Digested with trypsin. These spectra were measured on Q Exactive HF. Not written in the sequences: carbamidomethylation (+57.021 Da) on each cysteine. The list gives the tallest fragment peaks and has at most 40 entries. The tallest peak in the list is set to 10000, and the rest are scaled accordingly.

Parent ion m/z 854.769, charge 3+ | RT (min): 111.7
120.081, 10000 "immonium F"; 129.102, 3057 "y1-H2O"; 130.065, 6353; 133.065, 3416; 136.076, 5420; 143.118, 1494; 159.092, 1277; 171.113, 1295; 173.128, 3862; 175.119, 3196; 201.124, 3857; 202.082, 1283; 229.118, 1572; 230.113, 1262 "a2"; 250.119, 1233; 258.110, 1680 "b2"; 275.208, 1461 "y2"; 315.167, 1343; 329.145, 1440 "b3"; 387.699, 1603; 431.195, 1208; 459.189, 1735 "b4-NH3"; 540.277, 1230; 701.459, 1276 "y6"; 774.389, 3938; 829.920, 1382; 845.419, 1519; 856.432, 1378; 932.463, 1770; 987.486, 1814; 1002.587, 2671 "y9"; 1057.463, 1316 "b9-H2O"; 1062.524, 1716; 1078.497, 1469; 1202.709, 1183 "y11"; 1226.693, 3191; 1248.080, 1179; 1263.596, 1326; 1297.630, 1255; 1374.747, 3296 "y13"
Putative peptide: QEAFLENQDLGDSLDSVEALIKK
Conf.: probable
Monoisotopic mass: 2561.2861 Da
Matched intensity: 33%
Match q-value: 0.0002
Precursor neutral mass: 2561.285 Da